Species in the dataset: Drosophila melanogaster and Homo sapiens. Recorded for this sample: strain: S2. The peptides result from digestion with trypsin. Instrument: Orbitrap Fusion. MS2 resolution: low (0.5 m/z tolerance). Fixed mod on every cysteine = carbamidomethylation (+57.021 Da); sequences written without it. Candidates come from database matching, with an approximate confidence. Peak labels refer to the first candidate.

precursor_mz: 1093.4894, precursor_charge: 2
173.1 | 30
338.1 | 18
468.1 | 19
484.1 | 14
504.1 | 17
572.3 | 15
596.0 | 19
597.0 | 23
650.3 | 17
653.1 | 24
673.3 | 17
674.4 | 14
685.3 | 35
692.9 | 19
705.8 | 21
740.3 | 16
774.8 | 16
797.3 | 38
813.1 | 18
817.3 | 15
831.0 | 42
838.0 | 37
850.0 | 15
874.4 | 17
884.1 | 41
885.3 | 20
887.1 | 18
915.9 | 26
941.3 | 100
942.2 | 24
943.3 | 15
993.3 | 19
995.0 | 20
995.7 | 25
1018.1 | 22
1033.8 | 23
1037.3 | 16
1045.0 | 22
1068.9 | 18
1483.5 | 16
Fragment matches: 173.1 is a2; 338.1 is y2; 596.0 is y5; 653.1 is y6; 685.3 is y16(2+) or b7-18; 740.3 is y7; 797.3 is y8; 817.3 is b9; 874.4 is b10; 884.1 is y9; 941.3 is y10; 942.2 is y10 isotope; 993.3 is y23(2+); 1018.1 is b12; 1483.5 is y18
Best candidate: SINSN(+0.98)SVGGGGSGAVGSGSGGSNYR
Estimated confidence: 0.50
Runners-up: SIN(+0.98)SNSVGGGGSGAVGSGSGGSNYR - 0.40
The doubt is over which residue is modified.